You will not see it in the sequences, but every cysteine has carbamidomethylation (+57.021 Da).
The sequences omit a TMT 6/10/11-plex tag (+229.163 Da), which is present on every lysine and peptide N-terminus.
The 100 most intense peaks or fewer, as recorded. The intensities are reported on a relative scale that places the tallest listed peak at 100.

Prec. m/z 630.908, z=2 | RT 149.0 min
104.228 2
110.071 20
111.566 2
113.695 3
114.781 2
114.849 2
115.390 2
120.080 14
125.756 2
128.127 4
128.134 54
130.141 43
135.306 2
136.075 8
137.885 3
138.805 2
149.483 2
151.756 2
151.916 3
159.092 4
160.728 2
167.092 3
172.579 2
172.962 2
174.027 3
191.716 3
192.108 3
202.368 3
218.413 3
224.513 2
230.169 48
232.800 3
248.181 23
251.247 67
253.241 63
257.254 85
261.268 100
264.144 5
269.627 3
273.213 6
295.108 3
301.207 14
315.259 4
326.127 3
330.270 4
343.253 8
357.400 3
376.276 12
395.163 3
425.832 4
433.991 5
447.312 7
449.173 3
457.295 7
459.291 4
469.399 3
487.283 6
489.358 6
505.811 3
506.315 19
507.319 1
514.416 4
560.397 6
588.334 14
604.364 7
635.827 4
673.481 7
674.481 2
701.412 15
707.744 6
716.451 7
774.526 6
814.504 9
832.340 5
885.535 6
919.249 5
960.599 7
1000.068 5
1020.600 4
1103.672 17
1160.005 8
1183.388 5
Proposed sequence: AWTLLAK
ID confidence: near certain, 99%
Formula: C55[13C]8H103N11[15N]2O13 | Share of listed intensity explained: 31% | Bonds covered: 6 of 6 | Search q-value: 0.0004 | Source protein: DUF547 domain-containing protein (MGAL_10B021965, A0A8B6DNY9) | Residues: 234-240 | Stretches of unproven order: none
Peak annotations: 128.127 [reporter], 128.134 [reporter], 130.141 [reporter], 159.092 [imm W], 230.169 [intact tag], 273.213 [a1], 301.207 [b1], 376.276 [y1], 447.312 [y2], 459.291 [a2], 487.283 [b2], 560.397 [y3], 588.334 [b3], 673.481 [y4], 674.481 [y4 M+1], 701.412 [b4], 774.526 [y5], 814.504 [b5], 885.535 [b6], 960.599 [y6]

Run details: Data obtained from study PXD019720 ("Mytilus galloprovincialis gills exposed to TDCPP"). Species of origin: Mytilus galloprovincialis. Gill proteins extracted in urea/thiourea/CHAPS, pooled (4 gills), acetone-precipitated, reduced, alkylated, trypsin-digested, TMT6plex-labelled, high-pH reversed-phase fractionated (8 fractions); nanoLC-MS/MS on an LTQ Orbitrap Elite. Sample details: run type: fraction series; material: gills; mixed conditions: control, solvent control (acetone) and TDCPP 10 µg/L at 7 and 28 days; extract: high pH reversed-phase peptide fraction; fraction: fraction 8. The proteins had been digested by trypsin. Instrument for these spectra: LTQ Orbitrap Elite.